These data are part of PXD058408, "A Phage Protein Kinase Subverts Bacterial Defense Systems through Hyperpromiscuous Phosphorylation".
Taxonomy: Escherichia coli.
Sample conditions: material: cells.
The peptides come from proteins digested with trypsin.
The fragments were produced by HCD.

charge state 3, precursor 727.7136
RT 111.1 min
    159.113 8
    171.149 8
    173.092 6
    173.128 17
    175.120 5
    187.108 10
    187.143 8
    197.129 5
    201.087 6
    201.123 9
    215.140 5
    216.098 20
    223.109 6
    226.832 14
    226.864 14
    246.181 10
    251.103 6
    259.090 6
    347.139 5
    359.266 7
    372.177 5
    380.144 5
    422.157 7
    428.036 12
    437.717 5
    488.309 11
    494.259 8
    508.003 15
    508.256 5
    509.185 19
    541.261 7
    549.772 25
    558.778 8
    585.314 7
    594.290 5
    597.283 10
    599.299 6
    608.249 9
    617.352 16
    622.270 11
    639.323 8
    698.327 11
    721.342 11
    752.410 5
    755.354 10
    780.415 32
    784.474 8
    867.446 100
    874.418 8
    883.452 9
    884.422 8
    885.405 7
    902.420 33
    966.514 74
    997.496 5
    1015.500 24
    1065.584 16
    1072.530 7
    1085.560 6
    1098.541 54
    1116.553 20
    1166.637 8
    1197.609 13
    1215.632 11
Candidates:
- TNMIHTGFLTVVSYEEIVK | 99%
Molecular formula: C99H157N23O30S; Theoretical neutral mass: 2180.1187 Da; Precursor error: +0.1 ppm; Cleavages seen: 15 of 18; Precursor neutral mass: 2180.119 Da; Stretches of unproven order: T1-N2, I4-H5, V18-K19
Ion assignments: 159.113 [internal-VS-CO]; 173.128 [internal-TV-CO]; 187.108 [internal-VS]; 187.143 [internal-LT-CO]; 197.129 [internal-LT-H2O]; 201.123 [internal-TV]; 215.140 [internal-LT]; 216.098 [b2]; 223.109 [internal-SY-CO]; 246.181 [y2]; 251.103 [internal-SY]; 259.090 [internal-EE]; 347.139 [b3]; 359.266 [y3]; 372.177 [internal-EEI]; 380.144 [internal-SYE]; 422.157 [internal-YEE]; 488.309 [y4]; 508.256 [b9^2]; 509.185 [internal-SYEE]; 549.772 [b10-H2O^2]; 558.778 [b10^2]; 597.283 [b5]; 617.352 [y5]; 698.327 [b6]; 755.354 [b7]; 780.415 [y6]; 867.446 [y7]; 902.420 [b8]; 966.514 [y8]; 997.496 [b9-H2O]; 1015.500 [b9]; 1065.584 [y9]; 1098.541 [b10-H2O]; 1116.553 [b10]; 1166.637 [y10]; 1197.609 [b11-H2O]; 1215.632 [b11]